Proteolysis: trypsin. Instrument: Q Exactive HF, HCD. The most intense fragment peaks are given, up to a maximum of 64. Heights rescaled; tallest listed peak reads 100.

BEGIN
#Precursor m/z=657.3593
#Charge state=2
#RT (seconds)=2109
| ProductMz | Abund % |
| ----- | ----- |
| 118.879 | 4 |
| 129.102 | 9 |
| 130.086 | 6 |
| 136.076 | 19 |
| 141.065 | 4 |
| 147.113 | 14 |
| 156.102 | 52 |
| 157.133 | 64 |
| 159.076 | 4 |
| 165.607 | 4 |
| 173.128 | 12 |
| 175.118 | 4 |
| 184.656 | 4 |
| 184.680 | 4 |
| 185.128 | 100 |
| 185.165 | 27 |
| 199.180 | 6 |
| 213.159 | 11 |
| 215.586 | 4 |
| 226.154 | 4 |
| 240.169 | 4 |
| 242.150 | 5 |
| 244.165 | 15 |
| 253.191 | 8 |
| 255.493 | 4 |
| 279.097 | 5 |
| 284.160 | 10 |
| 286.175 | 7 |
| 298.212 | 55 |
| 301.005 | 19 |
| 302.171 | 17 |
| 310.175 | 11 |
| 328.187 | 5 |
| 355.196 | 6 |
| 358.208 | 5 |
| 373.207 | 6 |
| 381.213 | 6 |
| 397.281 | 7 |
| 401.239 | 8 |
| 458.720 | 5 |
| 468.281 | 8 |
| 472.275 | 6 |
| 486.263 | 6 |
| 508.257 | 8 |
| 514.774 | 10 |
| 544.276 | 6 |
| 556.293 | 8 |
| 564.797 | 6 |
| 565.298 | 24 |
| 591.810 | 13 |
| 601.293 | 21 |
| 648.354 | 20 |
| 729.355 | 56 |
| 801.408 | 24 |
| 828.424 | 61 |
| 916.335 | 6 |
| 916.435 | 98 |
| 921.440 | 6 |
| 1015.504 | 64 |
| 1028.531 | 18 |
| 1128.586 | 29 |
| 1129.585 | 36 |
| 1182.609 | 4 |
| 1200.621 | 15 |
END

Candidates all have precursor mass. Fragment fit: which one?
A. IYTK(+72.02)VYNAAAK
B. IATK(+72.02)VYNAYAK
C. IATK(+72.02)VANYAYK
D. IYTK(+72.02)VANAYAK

The answer is C, IATK(+72.02)VANYAYK. Tally of matched b and y ions: 2 for A, 11 for B, 13 for C and 3 for D.

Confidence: fairly confident, 90%
Labelled peaks:
ion	m/z
y_1-H2O	129.102
y_1-NH3	130.086
imm(Y)	136.076
y_1	147.113
a_2	157.133
b_2	185.128
internal TK(+72.02)-H2O	284.160
b_3	286.175
internal TK(+72.02)	302.171
y_2	310.175
internal ATK(+72.02)-H2O	355.196
internal ATK(+72.02)	373.207
y_3	381.213
internal TK(+72.02)V	401.239
b_4-H2O	468.281
internal ATK(+72.02)V	472.275
y_8++	514.774
y_4	544.276
y_9-H2O++	556.293
y_9++	565.298
y_10-H2O++	591.810
precursor-H2O++	648.354
y_6	729.355
y_7	828.424
y_8	1028.531
y_9	1129.585
y_10-H2O	1182.609
y_10	1200.621